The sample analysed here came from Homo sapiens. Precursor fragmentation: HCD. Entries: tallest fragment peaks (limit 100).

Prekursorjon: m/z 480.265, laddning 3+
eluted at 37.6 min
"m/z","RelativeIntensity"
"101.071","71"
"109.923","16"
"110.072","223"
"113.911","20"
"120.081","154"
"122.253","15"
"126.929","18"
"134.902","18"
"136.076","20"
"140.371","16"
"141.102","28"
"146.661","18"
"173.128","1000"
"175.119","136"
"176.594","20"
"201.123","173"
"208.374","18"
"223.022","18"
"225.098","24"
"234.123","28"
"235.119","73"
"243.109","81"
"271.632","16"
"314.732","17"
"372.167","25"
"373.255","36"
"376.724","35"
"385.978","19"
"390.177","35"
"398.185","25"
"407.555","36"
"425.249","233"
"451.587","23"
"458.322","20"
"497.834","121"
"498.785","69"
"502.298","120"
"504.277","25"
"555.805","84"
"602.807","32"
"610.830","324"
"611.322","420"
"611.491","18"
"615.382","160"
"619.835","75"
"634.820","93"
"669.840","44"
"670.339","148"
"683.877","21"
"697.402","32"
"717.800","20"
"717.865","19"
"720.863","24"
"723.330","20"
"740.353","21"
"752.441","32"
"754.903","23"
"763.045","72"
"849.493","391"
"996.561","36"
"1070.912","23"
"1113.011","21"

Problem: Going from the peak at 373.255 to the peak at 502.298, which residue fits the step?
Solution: The spacing of 129.043 matches glutamate (E), whose residue mass is 129.043.

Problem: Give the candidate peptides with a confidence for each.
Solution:
  SLQNFPHIEVVR (prob. 99%)

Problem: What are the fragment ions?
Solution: 173.128 is a2+; 611.322 is y10-NH3++; 849.493 is y7+; 610.830 is y10-H2O++; 425.249 is y7++; 110.072 is imm. H; 201.123 is b2+; 615.382 is y5+; 120.081 is imm. F; 175.119 is y1+; 502.298 is y4+; 555.805 is y9++; 243.109 is int(QN); 619.835 is y10++; 235.119 is int(PH); 101.071 is imm. Q; 498.785 is y8++; 373.255 is y3+; 996.561 is y8+; 376.724 is y6++; 390.177 is int(QNF); 752.441 is y6+

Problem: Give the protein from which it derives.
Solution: DNA endonuclease RBBP8 (RBBP8, Q99708), residues 789 to 800.